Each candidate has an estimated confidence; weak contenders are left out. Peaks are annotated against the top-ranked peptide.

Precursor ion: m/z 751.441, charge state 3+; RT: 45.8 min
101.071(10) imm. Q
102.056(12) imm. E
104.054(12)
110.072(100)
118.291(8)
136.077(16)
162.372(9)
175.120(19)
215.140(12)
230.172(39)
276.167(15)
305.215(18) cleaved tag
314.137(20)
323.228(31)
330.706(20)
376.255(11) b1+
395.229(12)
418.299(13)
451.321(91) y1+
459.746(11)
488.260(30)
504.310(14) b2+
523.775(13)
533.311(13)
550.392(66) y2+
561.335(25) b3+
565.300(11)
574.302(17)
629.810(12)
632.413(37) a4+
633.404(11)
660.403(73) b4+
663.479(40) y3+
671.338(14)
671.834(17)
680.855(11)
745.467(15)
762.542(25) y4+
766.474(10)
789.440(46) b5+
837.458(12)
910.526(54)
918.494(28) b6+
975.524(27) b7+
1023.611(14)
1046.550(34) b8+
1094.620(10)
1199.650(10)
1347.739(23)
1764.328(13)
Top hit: (tmtpro)-AQGVEEGATETLVLVK(tmtpro)
How sure: 99%
Modified residues: a TMTpro tag on the N-terminus and a TMTpro tag on K16; Chemical formula: C87[13C]14H172N20[15N]4O32; Matched intensity: 46%; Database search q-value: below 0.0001; Protein match: Inactive tyrosine-protein kinase 7 (Ptk7, Q8BKG3); Precursor neutral mass: 2251.301 Da; Residues whose order the peaks leave open: T9-L12

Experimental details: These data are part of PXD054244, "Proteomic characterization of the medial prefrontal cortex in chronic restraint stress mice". The analysed material came from Mus musculus. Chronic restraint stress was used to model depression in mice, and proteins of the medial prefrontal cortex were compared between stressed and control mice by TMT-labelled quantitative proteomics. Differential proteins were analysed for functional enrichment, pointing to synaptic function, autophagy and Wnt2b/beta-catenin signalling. Recorded for this sample: material: medial prefrontal cortex. The digestion used trypsin. The experiment used Orbitrap Fusion Lumos as its mass spectrometer.